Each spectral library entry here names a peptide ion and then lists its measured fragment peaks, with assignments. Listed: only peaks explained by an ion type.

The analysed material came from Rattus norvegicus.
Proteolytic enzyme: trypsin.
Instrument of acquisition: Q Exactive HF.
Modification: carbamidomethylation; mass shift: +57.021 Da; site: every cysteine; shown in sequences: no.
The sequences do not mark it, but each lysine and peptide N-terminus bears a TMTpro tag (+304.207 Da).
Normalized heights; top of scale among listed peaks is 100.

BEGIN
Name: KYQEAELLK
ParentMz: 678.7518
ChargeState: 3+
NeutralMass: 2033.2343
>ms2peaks
> 305.2145   20 (intact tag)
> 451.3201   57 (y1)
> 564.4040   30 (y2)
> 737.5172   15 (b1)
> 806.5308   12 (y4)
> 877.5682   18 (y5)
> 1006.6108   11 (y6)
> 1028.6366   15 (b3)
> 1134.6718   16 (y7)
> 1157.6816   30 (b4)
> 1200.7223   12 (a5)
> 1228.7197   25 (b5)
> 1297.7335   13 (y8)
> 1329.7656   12 (a6)
> 1357.7628   72 (b6)
> 1470.8457   47 (b7)
> 1583.9336   17 (b8)
> 2034.2427   100 (prec)
END
Conf.: confident

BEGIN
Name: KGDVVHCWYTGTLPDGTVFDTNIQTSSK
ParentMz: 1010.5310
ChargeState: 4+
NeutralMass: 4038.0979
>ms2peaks
> 451.3199   18 (y1)
> 538.3521   24 (y2)
> 625.3841   34 (y3)
> 726.4319   45 (y4)
> 836.4795   11 (y5-H2O)
> 837.4636   14 (y5-NH3)
> 854.4902   38 (y5)
> 909.5649   12 (b3)
> 967.5766   10 (y6)
> 1107.7023   18 (b5)
> 1244.7607   21 (b6)
> 1562.8752   8 (a8)
> 1590.8713   25 (b8)
> 1725.9395   12 (a9)
> 1753.9332   32 (b9)
> 1836.9684   16 (b10-H2O)
> 1854.9805   14 (b10)
> 1912.0029   22 (b11)
> 1985.0559   12 (a12)
> 1995.0404   100 (b12-H2O)
> 2013.0510   50 (b12)
> 2098.1421   16 (a13)
> 2108.1243   62 (b13-H2O)
> 2126.1353   74 (b13)
> 2338.2151   23 (b15)
> 2395.2358   10 (b16)
> 2496.2869   18 (b17)
> 2577.3423   15 (b18-H2O)
> 2595.3560   15 (b18)
END
Conf.: confident

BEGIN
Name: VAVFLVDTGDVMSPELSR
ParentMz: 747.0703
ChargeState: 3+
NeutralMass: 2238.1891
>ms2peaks
> 120.0808   36 (imm(F))
> 175.1190   7 (y1)
> 217.0819   4 (int(DT))
> 227.1027   4 (int(PE))
> 262.1512   6 (y2)
> 274.1036   6 (int(DTG))
> 305.2145   4 (intact tag)
> 375.2352   5 (y3)
> 389.1306   5 (int(DTGD))
> 404.2830   9 (b1)
> 475.3201   16 (b2)
> 574.3885   52 (b3)
> 584.3035   4 (y5-NH3)
> 601.3308   21 (y5)
> 688.3629   28 (y6)
> 693.4629   4 (a4)
> 721.4572   100 (b4)
> 819.4029   47 (y7)
> 834.5410   59 (b5)
> 918.4709   22 (y8)
> 933.6094   15 (b6)
> 1033.4984   14 (y9)
> 1048.6384   6 (b7)
> 1090.5199   25 (y10)
> 1191.5687   15 (y11)
> 1288.5825   7 (y12-H2O)
> 1306.5950   20 (y12)
> 1321.7354   3 (b10)
> 1405.6628   5 (y13)
END
Conf.: confident

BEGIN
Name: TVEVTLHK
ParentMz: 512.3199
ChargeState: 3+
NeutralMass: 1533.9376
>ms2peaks
> 110.0712   55 (imm(H))
> 251.1502   3 (int(LH))
> 305.2143   11 (intact tag)
> 406.2619   13 (b1)
> 451.3196   61 (y1)
> 505.3305   22 (b2)
> 570.3682   6 (y2-H2O)
> 588.3785   100 (y2)
> 606.3776   7 (a3)
> 634.3729   76 (b3)
> 701.4625   16 (y3)
> 705.4470   5 (a4)
> 733.4412   37 (b4)
> 802.5098   16 (y4)
> 816.4783   29 (b5-H2O)
> 834.4885   45 (b5)
> 901.5760   5 (y5)
> 919.5781   3 (a6)
> 929.5629   10 (b6-H2O)
> 947.5732   10 (b6)
> 1030.6201   3 (y6)
> 1534.9440   9 (prec)
END
Conf.: confident

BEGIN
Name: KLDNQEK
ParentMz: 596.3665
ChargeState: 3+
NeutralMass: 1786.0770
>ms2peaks
> 305.2143   14 (intact tag)
> 451.3197   21 (y1)
> 580.3603   10 (y2)
> 737.5164   12 (b1)
> 822.4634   26 (y4)
> 937.4910   11 (y5)
> 965.6267   34 (b3)
> 1050.5757   15 (y6)
> 1079.6689   8 (b4)
> 1207.7289   10 (b5)
> 1336.7706   14 (b6)
> 1787.0833   100 (prec)
END
Conf.: confident